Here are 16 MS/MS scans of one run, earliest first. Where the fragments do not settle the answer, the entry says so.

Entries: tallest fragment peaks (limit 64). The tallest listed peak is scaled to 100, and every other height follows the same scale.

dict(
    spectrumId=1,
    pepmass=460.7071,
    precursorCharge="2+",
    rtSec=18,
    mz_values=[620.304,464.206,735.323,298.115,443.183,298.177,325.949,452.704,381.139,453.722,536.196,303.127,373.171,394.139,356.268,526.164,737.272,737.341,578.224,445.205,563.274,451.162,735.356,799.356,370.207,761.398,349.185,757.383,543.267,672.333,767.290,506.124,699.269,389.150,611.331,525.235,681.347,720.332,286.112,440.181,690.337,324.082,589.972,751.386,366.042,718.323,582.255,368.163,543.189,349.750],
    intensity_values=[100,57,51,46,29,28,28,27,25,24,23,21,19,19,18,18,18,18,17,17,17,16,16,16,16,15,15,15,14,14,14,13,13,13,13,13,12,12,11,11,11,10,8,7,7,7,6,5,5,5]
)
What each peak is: -
Ranked matches: unknown

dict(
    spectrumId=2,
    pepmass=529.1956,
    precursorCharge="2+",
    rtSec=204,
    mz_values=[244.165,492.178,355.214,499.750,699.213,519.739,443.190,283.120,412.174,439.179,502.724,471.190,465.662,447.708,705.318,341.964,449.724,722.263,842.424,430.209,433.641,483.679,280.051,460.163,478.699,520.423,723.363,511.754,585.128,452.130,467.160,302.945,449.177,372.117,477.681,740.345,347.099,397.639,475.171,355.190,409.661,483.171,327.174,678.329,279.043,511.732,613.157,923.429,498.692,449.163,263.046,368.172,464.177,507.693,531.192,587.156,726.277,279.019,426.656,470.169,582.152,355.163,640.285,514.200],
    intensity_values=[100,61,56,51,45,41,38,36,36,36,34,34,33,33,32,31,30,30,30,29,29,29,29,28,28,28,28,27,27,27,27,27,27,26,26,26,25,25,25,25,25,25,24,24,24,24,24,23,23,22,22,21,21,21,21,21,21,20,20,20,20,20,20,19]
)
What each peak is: -
Ranked matches: no reliable match

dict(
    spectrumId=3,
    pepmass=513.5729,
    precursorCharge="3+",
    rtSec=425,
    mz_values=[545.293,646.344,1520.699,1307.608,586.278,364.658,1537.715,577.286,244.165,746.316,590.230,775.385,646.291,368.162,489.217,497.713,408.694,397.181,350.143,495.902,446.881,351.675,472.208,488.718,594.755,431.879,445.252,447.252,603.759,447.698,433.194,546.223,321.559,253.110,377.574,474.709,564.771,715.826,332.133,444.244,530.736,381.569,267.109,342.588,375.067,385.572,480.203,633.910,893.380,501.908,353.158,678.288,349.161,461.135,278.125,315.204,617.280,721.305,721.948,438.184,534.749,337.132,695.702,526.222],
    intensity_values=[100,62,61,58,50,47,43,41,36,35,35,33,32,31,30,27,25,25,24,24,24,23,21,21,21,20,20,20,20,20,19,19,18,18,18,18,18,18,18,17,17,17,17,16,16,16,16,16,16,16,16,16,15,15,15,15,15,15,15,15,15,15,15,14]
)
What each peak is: -
Ranked matches: no reliable match

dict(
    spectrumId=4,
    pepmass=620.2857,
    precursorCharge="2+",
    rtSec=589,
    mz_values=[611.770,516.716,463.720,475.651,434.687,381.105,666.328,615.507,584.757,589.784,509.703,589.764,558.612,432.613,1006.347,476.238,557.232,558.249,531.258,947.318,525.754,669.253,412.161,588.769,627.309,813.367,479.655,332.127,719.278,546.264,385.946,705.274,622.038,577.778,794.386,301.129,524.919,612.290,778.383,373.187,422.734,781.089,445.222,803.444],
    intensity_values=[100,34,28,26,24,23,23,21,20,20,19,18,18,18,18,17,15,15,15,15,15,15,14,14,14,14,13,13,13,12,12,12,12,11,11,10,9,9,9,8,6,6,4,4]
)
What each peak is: -
Ranked matches: none found

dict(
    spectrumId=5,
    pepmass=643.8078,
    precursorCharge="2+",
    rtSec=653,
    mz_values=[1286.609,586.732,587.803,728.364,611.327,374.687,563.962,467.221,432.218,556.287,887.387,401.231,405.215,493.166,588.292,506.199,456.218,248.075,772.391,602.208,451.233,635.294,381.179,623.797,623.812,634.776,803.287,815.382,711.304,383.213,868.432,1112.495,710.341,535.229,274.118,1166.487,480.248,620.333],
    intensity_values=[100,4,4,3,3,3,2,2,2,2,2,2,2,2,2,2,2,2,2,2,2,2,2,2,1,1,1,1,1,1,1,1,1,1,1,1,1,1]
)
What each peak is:
1286.61,precursor
728.36,y6
887.39,b7
635.29,precursor-NH3^2+
1112.50,b9
710.34,b6-NH3
274.12,b2
Ranked matches:
1. IC[Carbamidomethyl]ERPAC[Carbamidomethyl]PQR	0.75

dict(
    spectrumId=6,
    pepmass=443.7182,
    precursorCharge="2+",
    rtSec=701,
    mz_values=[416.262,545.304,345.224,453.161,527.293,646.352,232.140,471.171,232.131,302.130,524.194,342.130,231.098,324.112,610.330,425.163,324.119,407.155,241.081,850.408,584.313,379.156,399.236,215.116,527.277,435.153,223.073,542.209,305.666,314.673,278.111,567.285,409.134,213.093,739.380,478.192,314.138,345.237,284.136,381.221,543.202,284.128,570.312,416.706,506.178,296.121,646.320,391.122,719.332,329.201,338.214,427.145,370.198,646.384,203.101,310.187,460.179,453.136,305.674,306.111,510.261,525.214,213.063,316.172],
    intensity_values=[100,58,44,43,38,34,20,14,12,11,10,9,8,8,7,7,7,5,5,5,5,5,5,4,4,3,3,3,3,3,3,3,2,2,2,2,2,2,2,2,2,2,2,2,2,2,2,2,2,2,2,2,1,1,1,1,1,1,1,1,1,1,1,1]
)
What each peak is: -
Ranked matches: not identified

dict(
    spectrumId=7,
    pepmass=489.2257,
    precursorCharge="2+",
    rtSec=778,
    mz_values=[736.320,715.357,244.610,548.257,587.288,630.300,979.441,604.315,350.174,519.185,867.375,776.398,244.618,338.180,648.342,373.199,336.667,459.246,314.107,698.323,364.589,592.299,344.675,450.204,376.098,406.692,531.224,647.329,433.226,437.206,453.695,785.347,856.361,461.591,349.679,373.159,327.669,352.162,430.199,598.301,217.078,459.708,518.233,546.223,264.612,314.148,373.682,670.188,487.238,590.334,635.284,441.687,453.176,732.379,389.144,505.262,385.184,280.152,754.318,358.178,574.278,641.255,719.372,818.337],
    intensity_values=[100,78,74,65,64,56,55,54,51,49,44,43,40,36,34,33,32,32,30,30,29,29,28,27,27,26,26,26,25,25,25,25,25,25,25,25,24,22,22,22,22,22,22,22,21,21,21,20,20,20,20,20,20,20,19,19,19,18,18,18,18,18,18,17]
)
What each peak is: -
Ranked matches: not identified

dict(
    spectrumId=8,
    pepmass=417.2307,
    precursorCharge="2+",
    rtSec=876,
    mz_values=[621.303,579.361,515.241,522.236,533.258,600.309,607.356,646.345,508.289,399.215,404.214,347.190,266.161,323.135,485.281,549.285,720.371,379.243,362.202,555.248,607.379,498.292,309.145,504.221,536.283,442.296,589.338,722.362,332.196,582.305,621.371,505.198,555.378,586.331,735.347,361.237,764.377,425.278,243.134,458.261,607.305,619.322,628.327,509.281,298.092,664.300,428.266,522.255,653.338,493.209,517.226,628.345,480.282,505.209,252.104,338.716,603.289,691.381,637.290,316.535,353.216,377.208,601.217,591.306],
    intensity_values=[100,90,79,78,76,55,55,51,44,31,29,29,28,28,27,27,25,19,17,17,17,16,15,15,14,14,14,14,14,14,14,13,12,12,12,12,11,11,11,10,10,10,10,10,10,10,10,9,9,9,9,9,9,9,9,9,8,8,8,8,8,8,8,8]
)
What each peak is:
621.30,y5
522.24,y4
720.37,y6
362.20,y3
504.22,y4-H2O
505.21,y4-NH3
603.29,y5-H2O
Ranked matches:
1. LVVC[Carbamidomethyl]TNK	0.80

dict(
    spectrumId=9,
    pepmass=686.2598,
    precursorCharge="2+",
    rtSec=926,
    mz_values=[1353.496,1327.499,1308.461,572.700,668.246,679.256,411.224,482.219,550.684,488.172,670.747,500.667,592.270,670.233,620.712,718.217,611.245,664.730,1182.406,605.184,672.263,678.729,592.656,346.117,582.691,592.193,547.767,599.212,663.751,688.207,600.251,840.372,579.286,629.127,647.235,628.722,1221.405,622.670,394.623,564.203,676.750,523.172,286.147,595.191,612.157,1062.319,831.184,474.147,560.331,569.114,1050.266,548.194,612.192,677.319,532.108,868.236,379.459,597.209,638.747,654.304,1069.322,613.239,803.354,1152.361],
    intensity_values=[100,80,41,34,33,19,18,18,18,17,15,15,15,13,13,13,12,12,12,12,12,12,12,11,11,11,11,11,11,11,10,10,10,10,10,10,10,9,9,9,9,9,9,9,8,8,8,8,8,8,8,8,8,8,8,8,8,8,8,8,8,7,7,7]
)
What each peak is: -
Ranked matches: none found

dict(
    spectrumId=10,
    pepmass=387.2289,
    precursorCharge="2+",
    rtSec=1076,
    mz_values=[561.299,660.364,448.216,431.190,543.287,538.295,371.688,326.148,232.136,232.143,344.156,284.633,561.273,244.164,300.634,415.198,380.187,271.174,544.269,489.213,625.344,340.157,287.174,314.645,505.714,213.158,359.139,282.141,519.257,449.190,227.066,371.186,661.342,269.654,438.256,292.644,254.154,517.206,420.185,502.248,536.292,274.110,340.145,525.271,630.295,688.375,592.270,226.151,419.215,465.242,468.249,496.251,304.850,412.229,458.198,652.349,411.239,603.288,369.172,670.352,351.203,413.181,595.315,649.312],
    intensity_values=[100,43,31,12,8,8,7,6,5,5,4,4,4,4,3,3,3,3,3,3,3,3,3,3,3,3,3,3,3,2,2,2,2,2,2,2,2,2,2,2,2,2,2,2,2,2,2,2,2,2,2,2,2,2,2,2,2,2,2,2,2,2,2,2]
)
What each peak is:
561.30,y5
660.36,y6
448.22,y4
431.19,y4-NH3
543.29,y5-H2O
544.27,y5-NH3
213.16,b2
Ranked matches:
1. LVIGESR	0.35

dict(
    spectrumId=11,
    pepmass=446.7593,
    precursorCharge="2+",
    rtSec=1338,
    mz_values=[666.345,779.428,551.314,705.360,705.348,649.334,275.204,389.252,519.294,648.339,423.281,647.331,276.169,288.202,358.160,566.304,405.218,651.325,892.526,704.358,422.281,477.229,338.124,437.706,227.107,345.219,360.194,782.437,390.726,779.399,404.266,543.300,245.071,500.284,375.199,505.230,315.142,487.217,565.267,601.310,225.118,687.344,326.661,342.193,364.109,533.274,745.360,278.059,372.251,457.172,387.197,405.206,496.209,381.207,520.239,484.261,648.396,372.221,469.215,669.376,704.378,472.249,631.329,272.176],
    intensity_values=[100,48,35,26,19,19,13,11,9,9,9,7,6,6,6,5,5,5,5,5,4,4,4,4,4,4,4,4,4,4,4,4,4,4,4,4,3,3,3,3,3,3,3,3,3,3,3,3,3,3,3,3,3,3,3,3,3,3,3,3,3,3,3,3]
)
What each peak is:
666.35,y5
779.43,y6
551.31,y4
275.20,y2
648.34,y5-H2O
276.17,FK internal
358.16,LDE internal
422.28,y3
404.27,y3-H2O
505.23,LDEF internal
381.21,y6-H2O^2+
520.24,DEFK internal
Ranked matches:
1. LLDEFKK	0.90

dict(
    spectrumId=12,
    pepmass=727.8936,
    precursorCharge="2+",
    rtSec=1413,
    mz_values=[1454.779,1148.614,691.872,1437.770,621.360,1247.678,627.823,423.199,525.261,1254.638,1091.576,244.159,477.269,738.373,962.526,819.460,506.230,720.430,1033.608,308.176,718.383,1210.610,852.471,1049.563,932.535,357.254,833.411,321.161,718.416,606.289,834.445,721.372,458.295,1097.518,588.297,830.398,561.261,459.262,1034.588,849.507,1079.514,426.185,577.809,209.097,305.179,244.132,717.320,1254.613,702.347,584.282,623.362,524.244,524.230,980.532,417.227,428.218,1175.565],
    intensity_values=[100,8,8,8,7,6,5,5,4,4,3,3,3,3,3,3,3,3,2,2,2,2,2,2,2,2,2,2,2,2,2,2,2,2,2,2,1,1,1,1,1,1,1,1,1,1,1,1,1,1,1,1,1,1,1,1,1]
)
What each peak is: -
Ranked matches: unassigned
Some peaks fit a peptide that may have been co-isolated: AKYENQVYTLPK/2 at m/z 727.39, with y4 458.30, b5 606.29, y5 621.36, y6 720.43, b7 833.41, y8 962.53, y9 1091.58, b10 1210.61, y10 1254.64

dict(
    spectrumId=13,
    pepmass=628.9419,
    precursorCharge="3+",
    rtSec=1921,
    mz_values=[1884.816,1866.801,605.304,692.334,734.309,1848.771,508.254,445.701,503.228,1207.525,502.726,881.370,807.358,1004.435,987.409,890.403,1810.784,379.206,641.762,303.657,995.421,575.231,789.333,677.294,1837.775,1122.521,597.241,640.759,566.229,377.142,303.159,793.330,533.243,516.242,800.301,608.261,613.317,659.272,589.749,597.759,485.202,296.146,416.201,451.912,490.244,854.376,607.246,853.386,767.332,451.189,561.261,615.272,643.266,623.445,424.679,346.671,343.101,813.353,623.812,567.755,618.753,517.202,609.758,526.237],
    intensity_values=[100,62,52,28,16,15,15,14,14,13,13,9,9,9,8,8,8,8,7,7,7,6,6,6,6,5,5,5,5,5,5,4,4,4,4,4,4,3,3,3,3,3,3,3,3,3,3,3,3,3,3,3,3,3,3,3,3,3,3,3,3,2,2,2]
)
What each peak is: -
Ranked matches: no peptide assigned

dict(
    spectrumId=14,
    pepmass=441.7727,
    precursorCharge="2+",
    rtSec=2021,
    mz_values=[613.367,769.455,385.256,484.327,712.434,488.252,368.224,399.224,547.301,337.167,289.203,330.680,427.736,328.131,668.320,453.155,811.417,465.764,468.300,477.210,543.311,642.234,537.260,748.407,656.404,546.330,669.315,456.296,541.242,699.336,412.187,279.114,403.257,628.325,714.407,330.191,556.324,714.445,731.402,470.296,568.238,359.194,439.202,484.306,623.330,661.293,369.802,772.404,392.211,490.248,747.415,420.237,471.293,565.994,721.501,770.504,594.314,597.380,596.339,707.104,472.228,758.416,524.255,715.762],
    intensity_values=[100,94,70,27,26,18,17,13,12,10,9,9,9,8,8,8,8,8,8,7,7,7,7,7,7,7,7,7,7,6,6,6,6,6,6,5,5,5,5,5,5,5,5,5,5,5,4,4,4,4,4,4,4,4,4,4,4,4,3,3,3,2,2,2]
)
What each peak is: -
Ranked matches: none found

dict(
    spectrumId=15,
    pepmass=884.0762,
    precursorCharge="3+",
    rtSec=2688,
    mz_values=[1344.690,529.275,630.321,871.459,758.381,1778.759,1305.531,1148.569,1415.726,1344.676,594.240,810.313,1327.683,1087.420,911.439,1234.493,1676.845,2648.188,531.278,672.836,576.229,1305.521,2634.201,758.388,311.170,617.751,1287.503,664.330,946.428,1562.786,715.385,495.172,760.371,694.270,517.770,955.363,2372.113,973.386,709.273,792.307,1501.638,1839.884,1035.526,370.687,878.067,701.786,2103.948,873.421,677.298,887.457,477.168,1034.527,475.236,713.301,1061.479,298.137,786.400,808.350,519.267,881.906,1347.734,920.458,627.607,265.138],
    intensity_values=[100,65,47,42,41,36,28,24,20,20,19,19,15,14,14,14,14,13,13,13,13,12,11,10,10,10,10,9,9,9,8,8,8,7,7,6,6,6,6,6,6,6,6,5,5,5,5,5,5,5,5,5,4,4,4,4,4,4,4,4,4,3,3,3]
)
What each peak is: -
Ranked matches: no peptide assigned
Some peaks fit a peptide that may have been co-isolated: YDDTVDTYNFAPVNYIQTPQER/3 at m/z 883.74, with b4 495.17, y4 529.28, b5 594.24, y5 630.32, y6 758.38, b7 810.31, y7 871.46, y8 1034.53, b9 1087.42, y9 1148.57, b10 1234.49, b11 1305.53, y11 1344.69, y12 1415.73, b13 1501.64, y13 1562.79, y14 1676.85, b15 1778.76

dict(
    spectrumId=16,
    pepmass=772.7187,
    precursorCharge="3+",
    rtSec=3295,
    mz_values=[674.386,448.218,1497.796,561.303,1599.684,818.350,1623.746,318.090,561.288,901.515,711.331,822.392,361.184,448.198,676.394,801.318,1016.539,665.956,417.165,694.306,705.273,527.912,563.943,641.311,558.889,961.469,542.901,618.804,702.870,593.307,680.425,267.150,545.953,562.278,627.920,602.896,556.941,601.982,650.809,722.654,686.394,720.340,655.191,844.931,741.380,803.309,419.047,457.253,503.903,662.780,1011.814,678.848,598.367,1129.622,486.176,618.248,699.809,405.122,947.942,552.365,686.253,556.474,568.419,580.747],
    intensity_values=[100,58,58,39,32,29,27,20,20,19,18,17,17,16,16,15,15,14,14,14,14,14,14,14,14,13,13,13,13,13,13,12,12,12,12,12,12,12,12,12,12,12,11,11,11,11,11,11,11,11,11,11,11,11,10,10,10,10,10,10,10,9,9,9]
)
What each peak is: -
Ranked matches: no confident match
Some peaks fit a peptide that may have been co-isolated: DSDVSNSLPDGVLDNILISDAR/3 at m/z 772.38, with y3 361.18, b4 417.17, y4 448.22, y5 561.30, y6 674.39, b7 705.27, b8 818.35, y8 901.52, y9 1016.54, y10 1129.62, y14 1497.80

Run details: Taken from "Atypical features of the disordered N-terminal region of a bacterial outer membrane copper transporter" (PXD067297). The sample analysed here came from Caulobacter vibrioides NA1000. Sample conditions: strain: NA1000; medium: PYE. Cleavage enzyme: trypsin. Measurements were performed with timsTOF Pro as the instrument.